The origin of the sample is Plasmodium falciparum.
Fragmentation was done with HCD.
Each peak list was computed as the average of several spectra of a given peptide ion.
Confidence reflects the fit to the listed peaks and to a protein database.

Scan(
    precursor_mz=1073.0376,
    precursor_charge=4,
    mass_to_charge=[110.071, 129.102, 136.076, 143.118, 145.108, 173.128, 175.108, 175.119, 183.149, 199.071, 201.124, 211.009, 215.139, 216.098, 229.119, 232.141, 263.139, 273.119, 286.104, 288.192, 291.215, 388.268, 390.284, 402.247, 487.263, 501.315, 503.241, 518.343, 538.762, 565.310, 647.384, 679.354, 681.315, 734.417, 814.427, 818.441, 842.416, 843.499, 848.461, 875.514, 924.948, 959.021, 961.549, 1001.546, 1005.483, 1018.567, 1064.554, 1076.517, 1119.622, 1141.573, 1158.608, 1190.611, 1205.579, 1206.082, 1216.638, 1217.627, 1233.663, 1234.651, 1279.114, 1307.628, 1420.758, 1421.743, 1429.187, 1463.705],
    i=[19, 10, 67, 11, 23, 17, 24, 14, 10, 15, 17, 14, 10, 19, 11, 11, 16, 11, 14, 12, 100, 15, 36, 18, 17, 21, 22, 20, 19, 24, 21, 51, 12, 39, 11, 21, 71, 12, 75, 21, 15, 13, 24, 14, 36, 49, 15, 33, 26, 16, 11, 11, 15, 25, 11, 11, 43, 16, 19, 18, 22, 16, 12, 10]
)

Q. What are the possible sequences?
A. [iTRAQ4plex]-SIGYNYYASESIENLC[Carbamidomethyl]K[iTRAQ4plex]EFGLESINTGLNSEQVK[iTRAQ4plex]
Reliability: 0.99
Close rivals: nothing close

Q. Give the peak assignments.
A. 136.076 -> Y immonium, 145.108 -> cleaved tag, 173.128 -> SI-CO internal, 201.124 -> SI internal, 216.098 -> NT internal, 232.141 -> b1, 273.119 -> NTG internal, 291.215 -> y1, 390.284 -> y2, 402.247 -> b3, 501.315 -> y3-NH3, 518.343 -> y3, 565.310 -> b4, 647.384 -> y4, 679.354 -> b5, 734.417 -> y5, 814.427 -> y19+++, 842.416 -> b6, 848.461 -> y6, 961.549 -> y7, 1001.546 -> y8-NH3, 1005.483 -> b7, 1018.567 -> y8, 1076.517 -> b8, 1119.622 -> y9, 1205.579 -> b18++, 1206.082 -> b18++ 13C, 1216.638 -> y10-NH3, 1217.627 -> y10-NH3 13C, 1233.663 -> y10, 1234.651 -> y10 13C, 1279.114 -> b19++, 1307.628 -> b20++